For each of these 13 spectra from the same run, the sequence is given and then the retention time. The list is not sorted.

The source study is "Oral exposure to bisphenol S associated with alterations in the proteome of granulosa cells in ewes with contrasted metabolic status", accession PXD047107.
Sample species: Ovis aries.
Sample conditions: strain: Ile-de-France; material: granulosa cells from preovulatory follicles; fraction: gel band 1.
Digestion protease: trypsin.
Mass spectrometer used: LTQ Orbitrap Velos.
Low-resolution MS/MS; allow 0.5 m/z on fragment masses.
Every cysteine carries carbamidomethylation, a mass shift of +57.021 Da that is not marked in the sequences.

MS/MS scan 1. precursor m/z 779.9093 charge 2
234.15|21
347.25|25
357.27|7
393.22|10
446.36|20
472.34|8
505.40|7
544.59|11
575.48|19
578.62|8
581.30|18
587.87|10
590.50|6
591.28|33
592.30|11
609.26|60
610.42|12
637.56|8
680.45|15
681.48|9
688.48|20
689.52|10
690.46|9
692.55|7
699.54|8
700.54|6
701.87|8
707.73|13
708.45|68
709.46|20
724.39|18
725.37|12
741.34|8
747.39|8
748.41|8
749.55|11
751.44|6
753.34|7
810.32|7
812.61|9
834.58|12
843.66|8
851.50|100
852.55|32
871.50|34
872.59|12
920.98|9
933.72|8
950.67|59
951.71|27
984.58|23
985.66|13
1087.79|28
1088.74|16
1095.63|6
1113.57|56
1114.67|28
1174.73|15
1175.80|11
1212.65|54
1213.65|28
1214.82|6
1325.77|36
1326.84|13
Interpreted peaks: 234.15: y2 | 347.25: y3 | 446.36: y4 | 575.48: y5 | 688.48: y6 | 851.50: y7 | 950.67: y8 | 1087.79: y9 | 544.59: y9++ | 1174.73: y10 | 587.87: y10++ | 637.56: y11++ | 724.39: y13++ | 472.34: b5 | 609.26: b6 | 708.45: b7 | 871.50: b8 | 984.58: b9 | 1113.57: b10 | 1212.65: b11 | 1325.77: b12 | 933.72: y8-NH3 | 591.28: b6-H2O | 1095.63: b10-H2O | 357.27: a4 | 581.30: a6 | 680.45: a7 | 610.42: b6 iso1 | 689.52: y6 iso1 | 709.46: b7 iso1 | 852.55: y7 iso1 | 872.59: b8 iso1 | 951.71: y8 iso1 | 985.66: b9 iso1 | 1088.74: y9 iso1 | 1114.67: b10 iso1 | 1175.80: y10 iso1 | 1213.65: b11 iso1 | 1326.84: b12 iso1
Possible peptides:
1) (pyro)-QSSVSHVYLEVISK [secure, 99%]
RT (min): 69.0

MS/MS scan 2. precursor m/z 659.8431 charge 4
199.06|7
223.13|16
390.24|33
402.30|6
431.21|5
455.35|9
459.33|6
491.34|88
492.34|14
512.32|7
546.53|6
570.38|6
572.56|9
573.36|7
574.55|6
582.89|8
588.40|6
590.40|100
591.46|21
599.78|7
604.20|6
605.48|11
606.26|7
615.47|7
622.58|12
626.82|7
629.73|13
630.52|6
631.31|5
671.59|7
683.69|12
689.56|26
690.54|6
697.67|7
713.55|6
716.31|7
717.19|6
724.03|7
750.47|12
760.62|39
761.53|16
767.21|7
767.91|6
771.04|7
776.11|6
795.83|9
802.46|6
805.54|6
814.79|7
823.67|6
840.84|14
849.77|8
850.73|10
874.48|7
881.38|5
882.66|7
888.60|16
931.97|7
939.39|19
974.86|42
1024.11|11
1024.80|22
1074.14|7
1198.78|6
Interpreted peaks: 390.24: y3 | 491.34: y4 | 590.40: y5 | 689.56: y6 | 850.73: y22+++ | 622.58: b5 | 750.47: b6 | 546.53: b9++ | 882.66: b15++ | 939.39: b16++ | 974.86: b17++ | 1024.11: b18++ | 572.56: y5-H2O | 223.13: a2 | 760.62: y7 or b13++ | 492.34: y4 iso1 | 591.46: y5 iso1 | 690.54: y6 iso1
Possible peptides:
1) SYENQKPPFDAKNPFLAVVTTNR [secure, 99%]
RT (min): 67.6

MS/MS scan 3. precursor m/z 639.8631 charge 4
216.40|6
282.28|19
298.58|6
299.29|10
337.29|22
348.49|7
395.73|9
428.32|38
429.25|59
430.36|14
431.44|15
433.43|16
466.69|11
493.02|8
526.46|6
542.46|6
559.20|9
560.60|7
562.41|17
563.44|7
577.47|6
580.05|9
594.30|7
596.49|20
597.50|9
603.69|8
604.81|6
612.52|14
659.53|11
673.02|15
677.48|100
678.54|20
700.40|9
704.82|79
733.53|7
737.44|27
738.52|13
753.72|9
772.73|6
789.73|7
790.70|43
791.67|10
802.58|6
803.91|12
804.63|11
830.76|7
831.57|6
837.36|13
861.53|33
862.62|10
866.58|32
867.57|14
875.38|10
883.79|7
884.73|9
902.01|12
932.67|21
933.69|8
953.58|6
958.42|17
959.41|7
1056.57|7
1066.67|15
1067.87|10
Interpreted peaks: 433.43: y4 | 562.41: y5 | 677.48: y6 | 790.70: y7 | 861.53: y8 | 431.44: y8++ | 932.67: y9 | 580.05: y11++ | 673.02: y13++ | 837.36: y16++ | 902.01: y17++ | 958.42: y18++ | 704.82: y20+++ | 753.72: y21+++ | 299.29: b3 | 428.32: b4-H2O | 429.25: b4-NH3 | 866.58: b8-H2O | 953.58: b9-H2O | 1066.67: b10-H2O | 430.36: b4-NH3 iso1 | 563.44: y5 iso1 | 678.54: y6 iso1 | 791.67: y7 iso1 | 862.62: y8 iso1 | 933.69: y9 iso1
Possible peptides:
1) QGLM(ox)PVLESLKVSILAAIDEASKK [secure, 99%]
RT (min): 90.1

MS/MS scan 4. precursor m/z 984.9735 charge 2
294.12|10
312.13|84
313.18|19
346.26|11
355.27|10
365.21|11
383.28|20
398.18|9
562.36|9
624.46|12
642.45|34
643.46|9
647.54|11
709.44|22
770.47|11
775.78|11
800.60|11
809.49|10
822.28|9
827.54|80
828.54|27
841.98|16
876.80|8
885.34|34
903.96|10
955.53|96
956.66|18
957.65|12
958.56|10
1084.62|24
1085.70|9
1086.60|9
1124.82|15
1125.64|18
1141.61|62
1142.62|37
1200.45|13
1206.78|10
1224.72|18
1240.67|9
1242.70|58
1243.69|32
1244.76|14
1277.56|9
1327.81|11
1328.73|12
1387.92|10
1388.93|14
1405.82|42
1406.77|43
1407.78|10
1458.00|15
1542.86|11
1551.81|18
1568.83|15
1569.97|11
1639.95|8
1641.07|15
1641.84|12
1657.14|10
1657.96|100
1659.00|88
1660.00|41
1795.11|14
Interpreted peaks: 312.13: y2 | 642.45: y5 | 770.47: y6 | 827.54: y7 | 955.53: y8 | 1084.62: y9 | 1141.61: y10 | 1242.70: y11 | 1405.82: y12 | 1568.83: y13 | 1327.81: b12 | 1542.86: b14 | 1657.96: b15 | 1795.11: b16 | 624.46: y5-H2O | 809.49: y7-H2O | 1224.72: y11-H2O | 1551.81: y13-NH3 | 383.28: b4-H2O | 709.44: b6-H2O | 1125.64: b10-NH3 | 1639.95: b15-H2O | 800.60: a7 | 885.34: y15++ or b8 | 643.46: y5 iso1 | 956.66: y8 iso1 | 1085.70: y9 iso1 | 1243.69: y11 iso1 | 1328.73: b12 iso1 | 1406.77: y12 iso1 | 1569.97: y13 iso1 | 1659.00: b15 iso1
Possible peptides:
1) SISLYYTGEKGQSQDHR [secure, 99%]
RT (min): 27.3

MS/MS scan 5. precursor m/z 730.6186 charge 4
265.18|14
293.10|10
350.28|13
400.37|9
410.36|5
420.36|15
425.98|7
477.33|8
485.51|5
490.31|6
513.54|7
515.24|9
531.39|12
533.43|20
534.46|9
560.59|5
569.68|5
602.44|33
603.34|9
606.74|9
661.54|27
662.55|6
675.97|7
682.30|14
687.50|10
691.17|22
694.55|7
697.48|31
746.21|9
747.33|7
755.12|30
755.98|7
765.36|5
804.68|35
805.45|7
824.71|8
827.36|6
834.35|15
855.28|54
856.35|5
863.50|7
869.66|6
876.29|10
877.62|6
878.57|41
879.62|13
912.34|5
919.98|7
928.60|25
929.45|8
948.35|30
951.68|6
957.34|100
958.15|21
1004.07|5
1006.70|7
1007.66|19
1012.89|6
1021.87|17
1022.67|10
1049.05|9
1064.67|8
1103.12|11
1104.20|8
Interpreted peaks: 420.36: y4 | 533.43: y5 | 661.54: y6 | 824.71: y7 | 691.17: y12++ | 755.12: y13++ | 804.68: y14++ | 855.28: y15++ | 928.60: y16++ | 957.34: y17++ | 1021.87: y18++ | 1103.12: y19++ | 400.37: b4 | 531.39: b5 | 602.44: b6 | 878.57: b8 | 1007.66: b9 | 1064.67: b10 | 606.74: b11++ | 834.35: b22+++ | 746.21: y13-H2O++ | 687.50: a7 | 697.48: b7-H2O or b13-H2O++ | 534.46: y5 iso1 | 603.34: b6 iso1 | 662.55: y6 iso1 | 879.62: b8 iso1
Possible peptides:
1) GDKVMAIYEGFTVQNEANKYQLSVSK [secure, 99%]
RT (min): 69.4

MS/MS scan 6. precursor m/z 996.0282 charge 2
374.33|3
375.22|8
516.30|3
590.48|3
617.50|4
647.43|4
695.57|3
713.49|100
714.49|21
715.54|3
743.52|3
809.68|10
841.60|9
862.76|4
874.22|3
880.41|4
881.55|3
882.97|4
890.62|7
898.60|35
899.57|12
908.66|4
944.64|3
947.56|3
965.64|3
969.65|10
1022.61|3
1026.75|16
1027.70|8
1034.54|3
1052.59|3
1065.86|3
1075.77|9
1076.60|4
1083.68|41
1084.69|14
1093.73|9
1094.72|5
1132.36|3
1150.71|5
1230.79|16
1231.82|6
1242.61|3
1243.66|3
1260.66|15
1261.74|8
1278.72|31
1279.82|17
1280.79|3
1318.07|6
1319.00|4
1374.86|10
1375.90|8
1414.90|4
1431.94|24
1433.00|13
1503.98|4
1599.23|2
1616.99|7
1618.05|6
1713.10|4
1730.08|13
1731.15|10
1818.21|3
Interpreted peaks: 375.22: y3 | 713.49: y6 | 841.60: y7 | 898.60: y8 | 969.65: y9 | 1026.75: y10 | 1083.68: y11 | 1230.79: y12 | 1374.86: y14 | 1431.94: y15 | 809.68: y16++ | 882.97: y17++ | 374.33: b3 | 617.50: b5 | 908.66: b8 | 965.64: b9 | 1022.61: b10 | 1093.73: b11 | 1150.71: b12 | 1278.72: b13 | 1503.98: b15 | 1616.99: b16 | 1730.08: b17 | 695.57: y6-H2O | 1414.90: y15-NH3 | 743.52: b7-H2O | 890.62: b8-H2O | 947.56: b9-H2O | 1075.77: b11-H2O | 1260.66: b13-H2O | 1713.10: b17-NH3 | 714.49: y6 iso1 | 899.57: y8 iso1 | 1027.70: y10 iso1 | 1076.60: b11-H2O iso1 | 1084.69: y11 iso1 | 1094.72: b11 iso1 | 1231.82: y12 iso1 | 1279.82: b13 iso1 | 1433.00: y15 iso1 | 1731.15: b17 iso1
Possible peptides:
1) LLFWGGSFGGAGQPQLISR [secure, 99%]
RT (min): 85.0

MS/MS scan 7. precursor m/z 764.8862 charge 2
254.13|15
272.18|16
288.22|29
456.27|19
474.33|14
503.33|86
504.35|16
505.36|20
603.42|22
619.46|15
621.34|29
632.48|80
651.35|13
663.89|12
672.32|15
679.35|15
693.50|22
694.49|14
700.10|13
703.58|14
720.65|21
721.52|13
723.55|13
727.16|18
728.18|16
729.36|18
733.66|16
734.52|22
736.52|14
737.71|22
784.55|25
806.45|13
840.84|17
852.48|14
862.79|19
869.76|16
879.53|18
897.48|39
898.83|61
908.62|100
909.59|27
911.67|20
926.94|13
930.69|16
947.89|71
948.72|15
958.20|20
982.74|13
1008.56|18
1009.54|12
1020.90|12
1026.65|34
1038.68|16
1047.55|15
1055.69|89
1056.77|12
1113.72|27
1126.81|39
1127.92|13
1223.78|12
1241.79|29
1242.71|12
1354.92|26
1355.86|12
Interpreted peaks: 288.22: y2 | 503.33: y4 | 632.48: y5 | 908.62: y7 | 1055.69: y8 | 1126.81: y9 | 474.33: b5 | 621.34: b6 | 784.55: b7 | 897.48: b8 | 1026.65: b9 | 1113.72: b10 | 1241.79: b11 | 1354.92: b12 | 1038.68: y8-NH3 | 272.18: b3-H2O | 456.27: b5-H2O | 603.42: b6-H2O | 879.53: b8-H2O | 1008.56: b9-H2O | 1223.78: b11-H2O | 504.35: y4 iso1 | 909.59: y7 iso1 | 1009.54: b9-H2O iso1 | 1056.77: y8 iso1 | 1127.92: y9 iso1 | 1242.71: b11 iso1 | 1355.86: b12 iso1
Possible peptides:
1) DSSLAFYIESQLR [secure, 99%]
RT (min): 86.0

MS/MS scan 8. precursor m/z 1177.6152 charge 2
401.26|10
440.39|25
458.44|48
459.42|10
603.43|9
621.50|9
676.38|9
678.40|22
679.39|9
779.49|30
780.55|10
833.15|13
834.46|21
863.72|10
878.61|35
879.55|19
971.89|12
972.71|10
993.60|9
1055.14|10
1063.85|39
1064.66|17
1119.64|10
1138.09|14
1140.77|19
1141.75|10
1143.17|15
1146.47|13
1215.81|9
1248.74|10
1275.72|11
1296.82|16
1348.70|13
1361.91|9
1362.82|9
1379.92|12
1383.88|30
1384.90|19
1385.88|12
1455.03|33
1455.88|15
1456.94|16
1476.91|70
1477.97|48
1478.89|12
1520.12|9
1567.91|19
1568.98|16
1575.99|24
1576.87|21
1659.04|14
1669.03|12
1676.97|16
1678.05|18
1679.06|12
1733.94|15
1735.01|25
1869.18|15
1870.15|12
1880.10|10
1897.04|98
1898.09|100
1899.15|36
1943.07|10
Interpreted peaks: 458.44: y4 | 621.50: y5 | 678.40: y6 | 779.49: y7 | 878.61: y8 | 993.60: y9 | 1140.77: y10 | 1296.82: y11 | 1383.88: y12 | 1455.03: y13 | 1567.91: y14 | 863.72: y16++ | 1063.85: y20++ | 1361.91: b13 | 1476.91: b14 | 1575.99: b15 | 1676.97: b16 | 1733.94: b17 | 1897.04: b18 | 440.39: y4-H2O | 603.43: y5-H2O | 1659.04: b16-H2O | 1880.10: b18-NH3 | 971.89: y18++ or b10 | 459.42: y4 iso1 | 679.39: y6 iso1 | 780.55: y7 iso1 | 879.55: y8 iso1 | 1141.75: y10 iso1 | 1362.82: b13 iso1 | 1384.90: y12 iso1 | 1455.88: y13 iso1 | 1477.97: b14 iso1 | 1568.98: y14 iso1 | 1576.87: b15 iso1 | 1678.05: b16 iso1 | 1898.09: b18 iso1
Possible peptides:
1) IDAISESALASRFDVTGYPTIK [secure, 99%]
RT (min): 77.1

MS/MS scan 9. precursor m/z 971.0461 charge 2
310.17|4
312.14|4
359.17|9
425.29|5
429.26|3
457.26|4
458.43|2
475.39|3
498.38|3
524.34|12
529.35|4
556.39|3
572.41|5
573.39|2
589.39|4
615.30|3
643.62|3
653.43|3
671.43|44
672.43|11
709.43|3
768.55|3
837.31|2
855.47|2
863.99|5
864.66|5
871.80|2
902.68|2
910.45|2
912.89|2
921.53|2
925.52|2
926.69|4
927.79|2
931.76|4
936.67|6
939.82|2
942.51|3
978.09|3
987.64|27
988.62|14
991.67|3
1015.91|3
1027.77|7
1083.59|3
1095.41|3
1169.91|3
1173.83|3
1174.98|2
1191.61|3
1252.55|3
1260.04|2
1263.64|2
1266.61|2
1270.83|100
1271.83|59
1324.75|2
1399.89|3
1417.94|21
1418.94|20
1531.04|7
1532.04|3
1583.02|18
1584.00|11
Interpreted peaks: 359.17: y3 | 529.35: y5 | 987.64: y9 | 1173.83: y11 | 1270.83: y12 | 1417.94: y13 | 709.43: y13++ | 1531.04: y14 | 312.14: b3 | 524.34: b5 | 671.43: b6 | 768.55: b7 | 855.47: b8 | 1583.02: b15 | 1399.89: y13-H2O | 653.43: b6-H2O | 936.67: b9-H2O | 926.69: a9 | 672.43: b6 iso1 | 988.62: y9 iso1 | 1174.98: y11 iso1 | 1271.83: y12 iso1 | 1418.94: y13 iso1 | 1532.04: y14 iso1 | 1584.00: b15 iso1
Possible peptides:
1) VDPVLFPSVPLFTAVPSR [secure, 99%]
RT (min): 92.1

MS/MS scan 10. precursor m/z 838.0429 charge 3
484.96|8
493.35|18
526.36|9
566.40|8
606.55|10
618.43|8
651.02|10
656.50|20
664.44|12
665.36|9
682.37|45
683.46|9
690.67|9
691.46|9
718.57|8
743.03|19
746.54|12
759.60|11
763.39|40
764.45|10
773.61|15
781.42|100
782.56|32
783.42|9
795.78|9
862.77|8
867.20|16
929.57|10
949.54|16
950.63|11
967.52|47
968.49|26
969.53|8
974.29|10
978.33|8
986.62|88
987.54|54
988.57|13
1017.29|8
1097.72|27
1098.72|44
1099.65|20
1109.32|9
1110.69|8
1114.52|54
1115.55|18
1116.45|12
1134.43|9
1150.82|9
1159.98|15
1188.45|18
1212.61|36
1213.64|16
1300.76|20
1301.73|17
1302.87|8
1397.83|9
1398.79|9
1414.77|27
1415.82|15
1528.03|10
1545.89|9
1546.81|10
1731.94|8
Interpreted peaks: 493.35: y4 | 656.50: y5 | 929.57: y7 | 986.62: y8 | 1114.52: y9 | 1300.76: y10 | 651.02: y10++ | 1414.77: y11 | 1545.89: y12 | 1731.94: y13 | 1109.32: y18++ | 1159.98: y19++ | 1188.45: y20++ | 526.36: b5 | 682.37: b7 | 781.42: b8 | 967.52: b9 | 1098.72: b10 | 1212.61: b11 | 566.40: b6-NH3 | 664.44: b7-H2O | 763.39: b8-H2O | 949.54: b9-H2O | 1110.69: b19-H2O++ | 773.61: y12++ or y19+++ | 683.46: b7 iso1 | 764.45: b8-H2O iso1 | 782.56: b8 iso1 | 950.63: b9-H2O iso1 | 968.49: b9 iso1 | 987.54: y8 iso1 | 1099.65: b10 iso1 | 1115.55: y9 iso1 | 1213.64: b11 iso1 | 1301.73: y10 iso1 | 1415.82: y11 iso1 | 1546.81: y12 iso1
Possible peptides:
1) HGTDDGVVWMNWQGSWYSMKK [secure, 99%]
RT (min): 73.8

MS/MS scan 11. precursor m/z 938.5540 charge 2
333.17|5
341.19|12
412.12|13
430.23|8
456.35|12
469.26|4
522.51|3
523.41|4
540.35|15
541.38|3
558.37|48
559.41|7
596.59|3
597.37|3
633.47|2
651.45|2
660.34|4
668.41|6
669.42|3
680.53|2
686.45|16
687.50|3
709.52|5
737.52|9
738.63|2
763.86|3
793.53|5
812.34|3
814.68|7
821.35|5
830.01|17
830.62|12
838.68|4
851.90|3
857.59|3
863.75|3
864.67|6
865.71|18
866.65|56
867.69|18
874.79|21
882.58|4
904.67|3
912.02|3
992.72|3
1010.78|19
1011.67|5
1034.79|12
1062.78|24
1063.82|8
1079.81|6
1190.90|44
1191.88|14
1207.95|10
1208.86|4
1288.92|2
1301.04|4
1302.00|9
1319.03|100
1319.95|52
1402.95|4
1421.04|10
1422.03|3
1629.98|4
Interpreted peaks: 333.17: y3 | 558.37: y5 | 686.45: y6 | 814.68: y7 | 1010.78: y9 | 1421.04: y13 | 456.35: b4 | 737.52: b7 | 866.65: b8 | 1062.78: b10 | 1190.90: b11 | 1319.03: b12 | 865.71: b16++ | 540.35: y5-H2O | 668.41: y6-H2O | 992.72: y9-H2O | 1402.95: y13-H2O | 1301.04: b12-H2O | 1302.00: b12-NH3 | 596.59: a6 | 709.52: a7 | 838.68: a8 | 1034.79: a10 | 559.41: y5 iso1 | 687.50: y6 iso1 | 738.63: b7 iso1 | 867.69: b8 iso1 | 1011.67: y9 iso1 | 1063.82: b10 iso1 | 1191.88: b11 iso1 | 1319.95: b12 iso1 | 1422.03: y13 iso1
Possible peptides:
1) VSIRPALEPVKKPQDAK [secure, 99%]
RT (min): 23.4

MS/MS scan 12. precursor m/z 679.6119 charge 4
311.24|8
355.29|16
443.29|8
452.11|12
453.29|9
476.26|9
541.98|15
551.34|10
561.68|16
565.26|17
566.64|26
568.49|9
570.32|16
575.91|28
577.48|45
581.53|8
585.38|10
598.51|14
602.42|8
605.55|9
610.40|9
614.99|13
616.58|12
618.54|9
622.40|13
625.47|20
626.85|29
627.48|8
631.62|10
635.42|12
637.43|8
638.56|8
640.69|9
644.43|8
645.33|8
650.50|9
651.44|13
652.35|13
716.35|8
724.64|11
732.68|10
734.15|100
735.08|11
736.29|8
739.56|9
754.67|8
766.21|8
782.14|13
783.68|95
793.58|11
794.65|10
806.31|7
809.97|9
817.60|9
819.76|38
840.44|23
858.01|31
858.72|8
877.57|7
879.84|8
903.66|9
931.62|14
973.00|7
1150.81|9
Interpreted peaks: 551.34: y4 | 541.98: y9++ | 577.48: y10++ | 626.85: y11++ | 452.11: y12+++ | 734.15: y13++ | 783.68: y14++ | 840.44: y15++ | 716.35: y19+++ | 819.76: y22+++ | 858.01: y23+++ | 570.32: b6 | 1150.81: b11 | 575.91: b11++ | 625.47: b12++ | 732.68: b14++ | 782.14: b15++ | 817.60: b16++ | 903.66: b18++ | 476.26: y3-H2O | 616.58: b12-H2O++
Possible peptides:
1) GSDPVNPEKLLVITVATAETEGYRR [secure, 99%]
RT (min): 80.2

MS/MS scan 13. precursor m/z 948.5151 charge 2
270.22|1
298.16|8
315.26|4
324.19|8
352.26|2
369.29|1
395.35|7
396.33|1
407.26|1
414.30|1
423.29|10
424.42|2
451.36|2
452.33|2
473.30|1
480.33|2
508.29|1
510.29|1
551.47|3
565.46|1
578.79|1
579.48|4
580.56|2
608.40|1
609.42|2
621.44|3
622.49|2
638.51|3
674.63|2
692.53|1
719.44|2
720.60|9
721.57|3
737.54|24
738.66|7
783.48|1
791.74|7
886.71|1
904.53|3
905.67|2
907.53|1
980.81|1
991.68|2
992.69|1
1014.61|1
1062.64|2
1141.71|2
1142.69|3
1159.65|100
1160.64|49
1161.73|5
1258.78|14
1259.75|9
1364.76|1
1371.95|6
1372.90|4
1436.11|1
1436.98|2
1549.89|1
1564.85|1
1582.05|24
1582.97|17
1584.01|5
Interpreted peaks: 674.63: y6 | 904.53: y8 | 1159.65: y11 | 1258.78: y12 | 1582.05: y15 | 791.74: y15++ | 315.26: b2 | 638.51: b5 | 737.54: b6 | 905.67: b8 | 1549.89: b14 | 1141.71: y11-H2O | 1142.69: y11-NH3 | 298.16: b2-NH3 | 395.35: b3-NH3 | 621.44: b5-NH3 | 719.44: b6-H2O | 720.60: b6-NH3 | 396.33: b3-NH3 iso1 | 721.57: b6-NH3 iso1 | 738.66: b6 iso1 | 1160.64: y11 iso1 | 1259.75: y12 iso1 | 1582.97: y15 iso1
Possible peptides:
1) WKPLLVPASTENVNEAK [secure, 99%]
RT (min): 52.2